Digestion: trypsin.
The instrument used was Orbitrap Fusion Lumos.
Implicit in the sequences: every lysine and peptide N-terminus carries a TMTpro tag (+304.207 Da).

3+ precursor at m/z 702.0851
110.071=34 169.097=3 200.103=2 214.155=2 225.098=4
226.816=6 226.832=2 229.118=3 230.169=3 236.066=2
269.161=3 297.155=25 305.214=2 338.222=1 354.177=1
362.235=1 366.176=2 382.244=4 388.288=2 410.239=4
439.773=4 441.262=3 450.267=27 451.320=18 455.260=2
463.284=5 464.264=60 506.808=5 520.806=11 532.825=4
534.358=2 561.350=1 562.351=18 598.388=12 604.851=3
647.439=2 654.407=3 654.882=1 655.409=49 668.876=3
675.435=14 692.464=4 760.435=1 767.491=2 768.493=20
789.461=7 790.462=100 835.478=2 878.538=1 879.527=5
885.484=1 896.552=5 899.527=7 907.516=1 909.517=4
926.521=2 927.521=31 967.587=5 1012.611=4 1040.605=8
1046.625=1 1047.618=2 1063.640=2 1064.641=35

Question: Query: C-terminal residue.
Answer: Lysine, written K.

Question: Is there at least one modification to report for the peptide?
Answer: No reportable modification.

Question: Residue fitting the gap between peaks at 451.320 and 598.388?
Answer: Difference 147.068, in line with phenylalanine (F) (residue mass 147.068).

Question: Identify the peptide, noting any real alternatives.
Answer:
1) GTVIDHIPAQIGFK (prob. 99%)

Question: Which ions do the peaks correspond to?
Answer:
m/z 451.320: y1+
m/z 598.388: y2+
m/z 655.409: y3+
m/z 768.493: y4+
m/z 896.552: y5+
m/z 967.587: y6+
m/z 1064.641: y7+
m/z 532.825: y7++
m/z 362.235: b1+
m/z 463.284: b2+
m/z 562.351: b3+
m/z 675.435: b4+
m/z 790.462: b5+
m/z 927.521: b6+
m/z 464.264: b6++
m/z 1040.605: b7+
m/z 520.806: b7++
m/z 604.851: b9++
m/z 668.876: b10++
m/z 879.527: y5-NH3+
m/z 1047.618: y7-NH3+
m/z 909.517: b6-H2O+
m/z 455.260: b6-H2O++
m/z 534.358: a3+
m/z 647.439: a4+
m/z 899.527: a6+
m/z 1012.611: a7+
m/z 169.097: internal-PA
m/z 200.103: internal-AQ
m/z 229.118: internal-ID
m/z 297.155: internal-PAQ
m/z 366.176: internal-IDH
m/z 410.239: internal-IPAQ
m/z 110.071: immonium H
m/z 305.214: whole tag

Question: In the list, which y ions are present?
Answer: y1, y2, y3, y4, y5, y6 and y7.

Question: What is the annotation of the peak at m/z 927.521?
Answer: The peak at m/z 927.521 is the ion b6+, which here means the first 6 residues (GTVIDH), charge 1+.

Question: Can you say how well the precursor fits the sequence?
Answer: Calculated m/z: 702.0852; error: -0.1 ppm.

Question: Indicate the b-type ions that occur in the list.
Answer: b1, b2, b3, b4, b5, b6, b7, b9 and b10.